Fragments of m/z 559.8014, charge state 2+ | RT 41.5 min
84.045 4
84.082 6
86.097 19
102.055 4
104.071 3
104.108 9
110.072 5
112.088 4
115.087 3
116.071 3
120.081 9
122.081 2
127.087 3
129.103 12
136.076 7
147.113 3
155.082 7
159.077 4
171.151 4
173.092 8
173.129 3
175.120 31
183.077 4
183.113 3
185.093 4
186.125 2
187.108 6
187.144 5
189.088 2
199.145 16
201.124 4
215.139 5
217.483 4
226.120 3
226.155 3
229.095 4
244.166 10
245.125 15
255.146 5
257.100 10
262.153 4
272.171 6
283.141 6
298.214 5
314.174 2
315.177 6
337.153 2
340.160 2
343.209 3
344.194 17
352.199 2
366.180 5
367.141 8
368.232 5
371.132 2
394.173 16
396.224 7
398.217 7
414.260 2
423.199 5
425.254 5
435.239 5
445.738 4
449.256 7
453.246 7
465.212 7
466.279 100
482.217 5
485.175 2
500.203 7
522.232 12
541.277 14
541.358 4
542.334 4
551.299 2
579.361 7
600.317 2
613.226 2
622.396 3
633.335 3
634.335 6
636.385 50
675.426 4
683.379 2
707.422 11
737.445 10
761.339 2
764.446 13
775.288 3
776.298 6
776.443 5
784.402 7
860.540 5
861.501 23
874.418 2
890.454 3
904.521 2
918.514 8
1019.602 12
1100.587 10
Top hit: EAGPGAGLPPPR - very high
Modified residues: none | Molecular formula: C49H79N15O15 | Theoretical neutral mass: 1117.5880 Da | Matched intensity: 49% | Species: Homo sapiens | Residues whose order the peaks leave open: E1-A2
Fragment matches:
- y1, 175.12
- y2, 272.17
- y4, 466.28
- y5, 579.36
- y6, 636.39
- y7, 707.42
- y8, 764.45
- y9, 861.50
- y10, 918.51
- y2-NH3, 255.15
- y3-NH3, 352.20
- y4-NH3, 449.26
- b2-H2O, 183.08
- b4-H2O, 337.15
- b5-H2O, 394.17
- b6-H2O, 465.21
- b7-H2O, 522.23
- a1, 102.06
- a2, 173.09
- precursor-NH3²⁺, 551.30
- int. GP-CO, 127.09
- int. GP, 155.08
- int. AGP, 226.12
- int. AGPG, 283.14
- int. PGAGL, 396.22
- immonium E-H2O, 84.05
- immonium L/I, 86.10
- immonium R-NH3, 112.09

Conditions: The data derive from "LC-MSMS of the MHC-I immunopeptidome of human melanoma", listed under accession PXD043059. The specimen is from Homo sapiens. Experimental condition: extract: MHC class I immunoprecipitated peptides. The workflow contained no protease digestion step. Spectra from orbitrap.